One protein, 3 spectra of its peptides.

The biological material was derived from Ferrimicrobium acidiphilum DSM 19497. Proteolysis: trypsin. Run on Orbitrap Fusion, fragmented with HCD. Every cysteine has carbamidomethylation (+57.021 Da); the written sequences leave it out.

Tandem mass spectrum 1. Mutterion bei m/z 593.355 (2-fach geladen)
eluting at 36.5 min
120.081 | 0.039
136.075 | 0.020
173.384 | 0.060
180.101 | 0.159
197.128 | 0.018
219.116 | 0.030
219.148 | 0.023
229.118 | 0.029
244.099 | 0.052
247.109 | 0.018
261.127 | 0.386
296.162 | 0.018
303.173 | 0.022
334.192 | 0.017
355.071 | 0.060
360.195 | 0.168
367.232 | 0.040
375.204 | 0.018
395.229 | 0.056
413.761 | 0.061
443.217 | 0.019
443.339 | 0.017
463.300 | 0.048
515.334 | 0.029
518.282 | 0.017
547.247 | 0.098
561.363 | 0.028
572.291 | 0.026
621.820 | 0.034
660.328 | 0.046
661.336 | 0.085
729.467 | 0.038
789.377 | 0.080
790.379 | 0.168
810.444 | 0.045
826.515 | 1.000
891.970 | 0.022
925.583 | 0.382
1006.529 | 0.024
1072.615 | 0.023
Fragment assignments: 303.17 (y3 +GAR); 515.33 (y5 +VI); 729.47 (y7 +TL); 826.52 (y8 +P); 413.76 (y8++); 925.58 (y9 +V); 463.30 (y9++); 1072.62 (y10 +M(+15.99)); 261.13 (b2 +IM(+15.99)); 360.20 (b3 +V); 197.13 (b2-CH4SO); 219.12 (int. M(+15.99)V-CO); 247.11 (int. M(+15.99)V)
Possible peptides:
1. IM(+15.99)VPTLVIGAR	0.99

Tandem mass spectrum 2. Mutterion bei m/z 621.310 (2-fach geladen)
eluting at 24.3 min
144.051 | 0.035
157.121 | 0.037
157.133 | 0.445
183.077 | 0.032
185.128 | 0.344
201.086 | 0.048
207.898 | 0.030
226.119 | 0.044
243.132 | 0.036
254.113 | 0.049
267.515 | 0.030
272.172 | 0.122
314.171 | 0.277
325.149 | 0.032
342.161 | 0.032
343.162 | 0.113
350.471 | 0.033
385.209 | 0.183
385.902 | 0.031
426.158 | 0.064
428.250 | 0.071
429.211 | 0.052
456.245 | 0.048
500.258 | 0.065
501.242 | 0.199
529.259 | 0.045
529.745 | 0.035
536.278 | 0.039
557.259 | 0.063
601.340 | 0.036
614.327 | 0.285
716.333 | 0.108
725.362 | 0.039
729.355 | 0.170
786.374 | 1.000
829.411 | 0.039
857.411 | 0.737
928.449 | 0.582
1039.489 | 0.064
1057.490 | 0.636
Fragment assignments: 272.17 (y2 +PR); 501.24 (y4 +DN); 614.33 (y5 +I); 729.36 (y6 +D); 786.37 (y7 +G); 857.41 (y8 +A); 429.21 (y8++); 928.45 (y9 +A); 1057.49 (y10 +E); 185.13 (b2 +AI); 314.17 (b3 +E); 385.21 (b4 +A); 456.25 (b5 +A); 1039.49 (y10-H2O); 157.13 (a2); 428.25 (a5); 183.08 (int. EA-H2O); 201.09 (int. EA); 243.13 (int. IE); 343.16 (int. IDN)
Possible peptides:
1. AIEAAGDIDNPR	0.99

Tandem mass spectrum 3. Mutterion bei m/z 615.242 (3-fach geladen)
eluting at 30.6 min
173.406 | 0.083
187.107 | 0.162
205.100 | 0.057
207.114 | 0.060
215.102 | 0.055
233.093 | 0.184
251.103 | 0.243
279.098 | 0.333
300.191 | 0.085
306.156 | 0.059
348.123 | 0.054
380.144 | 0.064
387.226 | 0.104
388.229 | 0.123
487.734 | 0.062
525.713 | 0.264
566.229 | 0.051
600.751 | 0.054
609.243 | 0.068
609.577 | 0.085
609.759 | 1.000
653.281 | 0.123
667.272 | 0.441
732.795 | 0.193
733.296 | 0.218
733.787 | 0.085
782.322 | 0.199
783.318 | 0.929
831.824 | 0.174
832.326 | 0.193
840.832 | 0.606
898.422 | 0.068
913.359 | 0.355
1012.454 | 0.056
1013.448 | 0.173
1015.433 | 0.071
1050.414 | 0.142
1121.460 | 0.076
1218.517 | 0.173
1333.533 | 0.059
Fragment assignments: 653.28 (y5); 782.32 (y6 +E); 913.36 (y7 +M); 1050.41 (y8 +H); 525.71 (y8++); 1121.46 (y9 +A); 1218.52 (y10 +P); 609.76 (y10++); 1333.53 (y11 +D); 667.27 (y11++); 732.80 (y12++ +M); 783.32 (y13++ +T); 840.83 (y14++ +D); 279.10 (b2 +YD); 380.14 (b3 +T); 600.75 (y10-H2O++); 831.82 (y14-H2O++); 832.33 (y14-NH3++); 251.10 (a2); 609.24 (prec-H2O+++); 609.58 (prec-NH3+++); 306.16 (int. PAH); 348.12 (int. DTM); 733.30 (y12++ iso1)
Possible peptides:
1. YDTMDPAHMEMMSER	0.99

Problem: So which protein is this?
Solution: Proline iminopeptidase (fpaP, A0A0D8FUQ1).

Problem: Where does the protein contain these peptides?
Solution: AIEAAGDIDNPR (179-190), IMVPTLVIGAR (257-267), YDTMDPAHMEMMSER (268-282).

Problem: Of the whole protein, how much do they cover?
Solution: The coverage comes to 38 of 319 residues, or 12%.